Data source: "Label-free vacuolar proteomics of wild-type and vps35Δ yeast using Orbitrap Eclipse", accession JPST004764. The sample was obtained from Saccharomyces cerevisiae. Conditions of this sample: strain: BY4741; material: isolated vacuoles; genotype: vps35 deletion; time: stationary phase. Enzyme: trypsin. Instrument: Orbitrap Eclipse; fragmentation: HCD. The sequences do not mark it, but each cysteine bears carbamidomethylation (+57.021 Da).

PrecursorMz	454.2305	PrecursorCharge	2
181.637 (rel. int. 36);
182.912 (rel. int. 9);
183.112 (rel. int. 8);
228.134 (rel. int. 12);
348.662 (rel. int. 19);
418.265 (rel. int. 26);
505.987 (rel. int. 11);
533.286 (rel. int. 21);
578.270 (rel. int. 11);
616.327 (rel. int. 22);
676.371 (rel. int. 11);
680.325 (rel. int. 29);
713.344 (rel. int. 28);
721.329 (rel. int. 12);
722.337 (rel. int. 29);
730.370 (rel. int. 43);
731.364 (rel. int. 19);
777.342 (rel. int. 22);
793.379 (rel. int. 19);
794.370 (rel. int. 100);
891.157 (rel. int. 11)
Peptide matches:
1) INM[+15.9949]DTGLK, probability 99%
Calculated mass: 906.4481 Da
Error: -1.8 ppm
Bonds covered: 4 of 7
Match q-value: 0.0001
From protein: Nucleotide exchange factor SIL1 (SIL1, Q08199)
Organism: Saccharomyces cerevisiae
Residues whose order the peaks leave open: T5-K8
Fragment annotation: b2 228.134, y4 418.265, y5 533.286, y6-CH4SO 616.327, y6 680.325, y7-CH4SO 730.370, y7-NH3 777.342, y7 794.370